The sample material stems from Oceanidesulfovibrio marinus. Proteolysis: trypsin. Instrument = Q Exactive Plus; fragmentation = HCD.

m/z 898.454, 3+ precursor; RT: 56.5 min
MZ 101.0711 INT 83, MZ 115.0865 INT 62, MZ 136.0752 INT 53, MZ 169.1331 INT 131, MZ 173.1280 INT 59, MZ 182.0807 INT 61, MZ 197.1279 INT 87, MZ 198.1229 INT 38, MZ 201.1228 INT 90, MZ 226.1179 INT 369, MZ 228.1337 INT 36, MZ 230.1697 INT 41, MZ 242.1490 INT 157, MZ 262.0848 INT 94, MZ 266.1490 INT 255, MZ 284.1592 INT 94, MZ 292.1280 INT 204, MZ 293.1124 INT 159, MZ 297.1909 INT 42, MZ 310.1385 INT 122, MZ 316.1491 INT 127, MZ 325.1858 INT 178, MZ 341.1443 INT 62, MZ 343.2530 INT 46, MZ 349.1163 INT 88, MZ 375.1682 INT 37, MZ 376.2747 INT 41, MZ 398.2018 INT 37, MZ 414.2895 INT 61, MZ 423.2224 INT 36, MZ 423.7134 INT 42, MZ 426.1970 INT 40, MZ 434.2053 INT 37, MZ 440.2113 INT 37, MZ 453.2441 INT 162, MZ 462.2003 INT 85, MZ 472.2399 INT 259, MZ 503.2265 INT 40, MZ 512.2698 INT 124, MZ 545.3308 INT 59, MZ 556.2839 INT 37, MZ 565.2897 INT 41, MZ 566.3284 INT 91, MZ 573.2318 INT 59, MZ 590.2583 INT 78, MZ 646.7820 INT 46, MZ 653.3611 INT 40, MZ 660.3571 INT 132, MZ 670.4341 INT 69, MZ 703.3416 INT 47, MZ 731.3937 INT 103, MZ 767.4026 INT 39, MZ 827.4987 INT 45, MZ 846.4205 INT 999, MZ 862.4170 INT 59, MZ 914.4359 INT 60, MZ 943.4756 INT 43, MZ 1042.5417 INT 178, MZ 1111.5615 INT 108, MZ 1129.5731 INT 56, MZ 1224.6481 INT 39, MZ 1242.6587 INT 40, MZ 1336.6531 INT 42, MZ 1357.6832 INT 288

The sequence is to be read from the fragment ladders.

The 3+ precursor ion, m/z 898.454, has neutral mass 2692.340 Da.

y ions: C-terminus first, starting mass water plus a proton (19.018):
y1 182.0807: +163.0629 = Y
y2 310.1385: +128.0578 = Q
y3 423.2224: +113.0839 = L/I
y(n) 1336.6531: +913.4307 = residues not identified by this step
Intact peptide (MH+) less the final y ion: 1356.69 = residues not identified by this step

Start at 1.007 (a proton) and follow the b series from the N-terminus:
b1 343.2530: +342.2457 = L/I with the terminal +229.16
b2 414.2895: +71.0365 = A
b3 545.3308: +131.0413 = M
b4 660.3571: +115.0263 = D
b5 731.3937: +71.0366 = A
b6 846.4205: +115.0268 = D
b7 943.4756: +97.0551 = P
b8 1042.5417: +99.0661 = V
b9 1129.5731: +87.0314 = S
b10 1242.6587: +113.0856 = L/I
b11 1357.6832: +115.0245 = D

Together the steps give (+229.16)-LAMDADPVSLD<913.4307>LQY, with each open stretch written as its mass. Mass does not tell L from I, so L stands for either.

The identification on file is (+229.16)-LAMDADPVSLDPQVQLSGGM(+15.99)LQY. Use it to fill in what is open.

913.4307 Da is PQVQLSGGM(+15.99), whose residues add up to 913.433.
The peptide's calculated mass is 2692.329 Da.

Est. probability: 95%
Ion assignments: imm Q 101.0711, imm Y 136.0752, y1 182.0807, intact tag 230.1697, int GGM(+15.99) 262.0848, int PVS-H2O 266.1490, int PVS 284.1592, y2-H2O 292.1280, y2-NH3 293.1124, y2 310.1385, int SLD 316.1491, int PQV 325.1858, int DPQ 341.1443, b1 343.2530, int SGGM(+15.99) 349.1163, int GGM(+15.99)L 375.1682, b2 414.2895, y3 423.2224, int DPQV 440.2113, int PQVQ 453.2441, int PVSLD 512.2698, b3 545.3308, int PQVQL 566.3284, int PQVQLS 653.3611, b4 660.3571, b5 731.3937, b6 846.4205, b7 943.4756, b8 1042.5417, b9 1129.5731, b10-H2O 1224.6481, b10 1242.6587, y12 1336.6531, b11 1357.6832